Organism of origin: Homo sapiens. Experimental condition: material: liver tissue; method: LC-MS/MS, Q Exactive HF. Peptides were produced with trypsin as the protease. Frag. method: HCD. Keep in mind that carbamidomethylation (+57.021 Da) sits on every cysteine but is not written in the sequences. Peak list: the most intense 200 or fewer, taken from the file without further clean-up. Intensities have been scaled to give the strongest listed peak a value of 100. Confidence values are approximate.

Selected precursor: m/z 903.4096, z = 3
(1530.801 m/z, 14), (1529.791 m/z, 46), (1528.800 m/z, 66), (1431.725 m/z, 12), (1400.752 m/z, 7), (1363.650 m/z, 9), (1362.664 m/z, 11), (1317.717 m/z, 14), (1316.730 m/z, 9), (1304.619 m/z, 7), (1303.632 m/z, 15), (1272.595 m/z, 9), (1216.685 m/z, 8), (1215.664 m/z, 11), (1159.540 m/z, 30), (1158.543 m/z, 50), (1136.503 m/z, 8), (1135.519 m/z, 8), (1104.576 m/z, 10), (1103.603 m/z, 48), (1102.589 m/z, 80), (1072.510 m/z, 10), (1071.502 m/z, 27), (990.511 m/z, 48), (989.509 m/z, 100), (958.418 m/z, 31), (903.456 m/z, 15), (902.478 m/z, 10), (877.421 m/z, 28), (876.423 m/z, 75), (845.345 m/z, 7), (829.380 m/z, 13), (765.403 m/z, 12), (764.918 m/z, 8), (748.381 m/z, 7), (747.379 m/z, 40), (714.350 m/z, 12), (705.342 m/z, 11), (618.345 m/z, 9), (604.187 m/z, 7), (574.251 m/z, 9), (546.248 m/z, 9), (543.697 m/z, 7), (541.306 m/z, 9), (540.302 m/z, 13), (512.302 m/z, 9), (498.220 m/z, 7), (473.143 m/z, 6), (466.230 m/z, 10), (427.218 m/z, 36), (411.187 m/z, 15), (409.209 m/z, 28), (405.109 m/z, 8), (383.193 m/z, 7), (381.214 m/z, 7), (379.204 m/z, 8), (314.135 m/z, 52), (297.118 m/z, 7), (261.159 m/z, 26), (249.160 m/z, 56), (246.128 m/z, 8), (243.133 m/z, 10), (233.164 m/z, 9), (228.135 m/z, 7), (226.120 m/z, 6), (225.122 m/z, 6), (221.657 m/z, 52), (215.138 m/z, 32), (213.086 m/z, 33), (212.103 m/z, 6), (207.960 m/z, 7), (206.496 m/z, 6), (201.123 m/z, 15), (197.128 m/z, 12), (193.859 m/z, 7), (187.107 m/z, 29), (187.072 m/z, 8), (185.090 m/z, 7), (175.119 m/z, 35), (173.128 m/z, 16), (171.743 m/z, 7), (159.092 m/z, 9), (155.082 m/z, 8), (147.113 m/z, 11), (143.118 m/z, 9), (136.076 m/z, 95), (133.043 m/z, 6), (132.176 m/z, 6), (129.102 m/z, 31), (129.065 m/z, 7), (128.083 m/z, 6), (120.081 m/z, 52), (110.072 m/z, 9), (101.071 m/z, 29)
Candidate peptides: {"ELADYLCEDAQQLSLEDTFSTMK picked at isotope +1": "90%"}
Modified residues: only the fixed ones
Formula: C115H179N27O44S2
Monoisotopic mass: 2706.2041 Da
Protein match: Inverted formin-2 (INF2, Q27J81)
Protein positions: 892-914
Observed mass: 2707.207 Da (M+1 peak)
Explained peaks: 101.071 is immonium Q; 120.081 is immonium F; 129.102 is y1-H2O; 133.043 is immonium C(cam); 136.076 is immonium Y; 147.113 is y1; 215.138 is a2; 225.122 is b2-H2O; 243.133 is b2; 379.204 is y3; 405.109 is int CED; 411.187 is b4-H2O; 466.230 is y4; 574.251 is b5-H2O; 705.342 is b6; 714.350 is y6; 829.380 is y7; 958.418 is y8; 1071.502 is y9; 1072.510 is y9 isotope; 1158.543 is y10; 1159.540 is y10 isotope